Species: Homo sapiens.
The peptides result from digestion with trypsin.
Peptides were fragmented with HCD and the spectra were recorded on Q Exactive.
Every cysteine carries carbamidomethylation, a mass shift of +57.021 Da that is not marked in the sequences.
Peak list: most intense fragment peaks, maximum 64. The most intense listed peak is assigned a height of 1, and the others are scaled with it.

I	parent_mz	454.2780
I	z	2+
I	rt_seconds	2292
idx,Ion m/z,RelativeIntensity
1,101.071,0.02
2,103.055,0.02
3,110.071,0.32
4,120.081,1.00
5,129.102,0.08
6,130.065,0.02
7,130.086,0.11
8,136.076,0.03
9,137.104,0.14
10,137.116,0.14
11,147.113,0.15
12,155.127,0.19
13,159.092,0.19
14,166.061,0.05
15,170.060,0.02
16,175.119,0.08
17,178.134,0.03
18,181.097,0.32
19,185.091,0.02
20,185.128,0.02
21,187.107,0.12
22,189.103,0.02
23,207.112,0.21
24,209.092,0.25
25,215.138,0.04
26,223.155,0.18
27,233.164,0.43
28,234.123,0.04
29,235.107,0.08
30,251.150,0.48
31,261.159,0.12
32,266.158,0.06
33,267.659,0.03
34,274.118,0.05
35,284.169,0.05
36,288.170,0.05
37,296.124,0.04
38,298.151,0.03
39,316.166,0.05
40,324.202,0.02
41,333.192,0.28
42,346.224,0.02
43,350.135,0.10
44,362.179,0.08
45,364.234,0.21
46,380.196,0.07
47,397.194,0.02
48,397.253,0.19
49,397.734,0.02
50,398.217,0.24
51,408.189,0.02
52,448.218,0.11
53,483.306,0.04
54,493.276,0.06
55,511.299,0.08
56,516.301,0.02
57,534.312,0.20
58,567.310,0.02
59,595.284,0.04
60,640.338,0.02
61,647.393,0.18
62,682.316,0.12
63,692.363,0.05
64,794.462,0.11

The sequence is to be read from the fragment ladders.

Precursor at m/z 454.2780 and 2+, hence neutral mass 906.541 Da.

y ladder from the C-terminus, baseline water + proton = 19.018:
y1 155.127: +136.109 = K(+8.01)
y2 284.169: +129.042 = E
y3 397.253: +113.084 = L/I
y4 534.312: +137.059 = H
y5 647.393: +113.081 = L/I
y6 794.462: +147.069 = F
The gap from the last y ion to the whole peptide (MH+) is 113.09, which corresponds to L/I

From the N-terminus, the b series, with one proton (1.007) as its origin:
b2 261.159: +260.152 = tentatively F + L/I, order unknown
b4 511.299: +250.140 = tentatively H + L/I, order unknown
Delta (MH+ - H2O - last b): 378.24 = a gap, left open

The peptide LFLHLEK[+8.0142] is the match, with a theoretical mass of 906.542 Da. The steps do not tell L from I, so the letters chosen there are not shown by the ladders.

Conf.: very strong, 99%
Fragment ions: 155.127 = y1, 284.169 = y2, 397.253 = y3, 534.312 = y4, 267.659 = y4^2+, 647.393 = y5, 324.202 = y5^2+, 794.462 = y6, 397.734 = y6^2+, 261.159 = b2, 511.299 = b4, 137.116 = y1-H2O, 266.158 = y2-H2O, 516.301 = y4-H2O, 233.164 = a2, 483.306 = a4, 364.234 = int LHL, 398.217 = int FLH, 493.276 = int LHLE, 110.071 = Imm-H, 120.081 = Imm-F